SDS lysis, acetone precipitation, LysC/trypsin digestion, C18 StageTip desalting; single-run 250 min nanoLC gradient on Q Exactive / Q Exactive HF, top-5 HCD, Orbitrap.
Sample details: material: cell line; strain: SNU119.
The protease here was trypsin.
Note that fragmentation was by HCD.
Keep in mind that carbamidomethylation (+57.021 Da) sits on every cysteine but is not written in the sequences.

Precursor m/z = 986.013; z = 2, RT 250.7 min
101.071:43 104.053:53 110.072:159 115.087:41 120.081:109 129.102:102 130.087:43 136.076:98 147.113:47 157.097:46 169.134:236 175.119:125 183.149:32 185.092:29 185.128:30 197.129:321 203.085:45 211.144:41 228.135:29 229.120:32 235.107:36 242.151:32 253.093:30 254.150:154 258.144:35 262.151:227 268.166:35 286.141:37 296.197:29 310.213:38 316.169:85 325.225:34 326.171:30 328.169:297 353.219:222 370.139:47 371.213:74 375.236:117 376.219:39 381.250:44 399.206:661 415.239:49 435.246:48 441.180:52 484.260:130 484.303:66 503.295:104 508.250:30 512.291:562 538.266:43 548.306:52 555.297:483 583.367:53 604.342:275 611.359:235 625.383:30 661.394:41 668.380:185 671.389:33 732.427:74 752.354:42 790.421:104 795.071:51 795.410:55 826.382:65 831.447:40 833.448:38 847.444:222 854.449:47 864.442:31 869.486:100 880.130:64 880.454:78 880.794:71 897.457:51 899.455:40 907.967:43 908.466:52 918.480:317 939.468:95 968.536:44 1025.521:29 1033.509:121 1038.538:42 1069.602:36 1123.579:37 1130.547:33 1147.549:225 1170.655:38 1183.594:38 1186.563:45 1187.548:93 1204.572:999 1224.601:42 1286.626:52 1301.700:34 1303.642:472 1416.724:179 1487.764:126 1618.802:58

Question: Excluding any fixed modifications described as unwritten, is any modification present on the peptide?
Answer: Yes, the peptide has carbamylation on the N-terminus.

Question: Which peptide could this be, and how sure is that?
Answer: [Carbamyl]-IPVMALVGNDAGWTQISR
Certainty: 99%

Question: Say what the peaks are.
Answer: 101.071 Imm-Q, 104.053 Imm-M, 129.102 a1, 157.097 b1, 169.134 internal PV-CO, 175.119 y1, 185.128 internal AL, 197.129 internal PV, 203.085 internal MA, 242.151 internal QI, 254.150 b2, 262.151 y2, 316.169 internal MAL, 325.225 a3, 328.169 internal PVM, 353.219 b3, 375.236 y3, 399.206 internal PVMA, 415.239 internal VMAL, 484.260 b4, 503.295 y4, 508.250 y9-H2O++, 512.291 internal PVMAL, 555.297 b5, 604.342 y5, 611.359 internal PVMALV, 668.380 b6, 790.421 y6, 847.444 y7, 899.455 y17-NH3++, 907.967 y17++, 908.466 y17++ M+1, 918.480 y8, 1033.509 y9, 1147.549 y10, 1186.563 y11-H2O, 1187.548 y11-NH3, 1204.572 y11, 1303.642 y12, 1416.724 y13, 1487.764 y14, 1618.802 y15

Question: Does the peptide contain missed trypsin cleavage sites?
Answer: No.

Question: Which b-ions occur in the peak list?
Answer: b1, b2, b3, b4, b5 and b6.

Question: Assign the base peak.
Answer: The peak at m/z 1204.572 is the ion y11, which here means the last 11 residues (GNDAGWTQISR), charge 1+.